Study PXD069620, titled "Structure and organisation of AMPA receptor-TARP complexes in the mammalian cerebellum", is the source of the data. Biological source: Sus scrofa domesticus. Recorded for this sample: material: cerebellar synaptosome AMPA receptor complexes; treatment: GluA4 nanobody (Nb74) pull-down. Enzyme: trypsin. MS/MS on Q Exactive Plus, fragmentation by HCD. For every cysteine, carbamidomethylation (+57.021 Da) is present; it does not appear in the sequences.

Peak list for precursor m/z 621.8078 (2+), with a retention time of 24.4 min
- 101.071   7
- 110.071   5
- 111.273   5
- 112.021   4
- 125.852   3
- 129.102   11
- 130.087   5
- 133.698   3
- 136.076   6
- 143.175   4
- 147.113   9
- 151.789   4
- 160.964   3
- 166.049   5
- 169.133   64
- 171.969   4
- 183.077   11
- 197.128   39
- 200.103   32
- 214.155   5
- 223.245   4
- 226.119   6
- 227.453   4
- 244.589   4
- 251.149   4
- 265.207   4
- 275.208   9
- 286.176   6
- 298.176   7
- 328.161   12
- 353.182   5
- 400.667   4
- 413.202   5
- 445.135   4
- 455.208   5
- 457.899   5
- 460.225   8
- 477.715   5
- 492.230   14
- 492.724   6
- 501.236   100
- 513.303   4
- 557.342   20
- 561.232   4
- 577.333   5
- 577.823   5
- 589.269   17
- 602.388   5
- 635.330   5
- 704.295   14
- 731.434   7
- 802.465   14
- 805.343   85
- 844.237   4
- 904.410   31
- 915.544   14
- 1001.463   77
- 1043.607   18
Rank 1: AGIPVTDENGNR
ID confidence: high, 99%
Elemental formula: C50H83N17O20; Precursor error: +0.8 ppm; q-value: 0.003; Protein match: Sideroflexin-1 (SFXN1, A5A761)
Annotation:
101.071  a2
169.133  int. PV-CO
197.128  int. PV
214.155  a3
298.176  int. PVT
413.202  int. PVTD
460.225  y4
492.230  y9-H2O++
492.724  y9-NH3++
501.236  y9++
589.269  y5
704.295  y6
805.343  y7
904.410  y8
1001.463  y9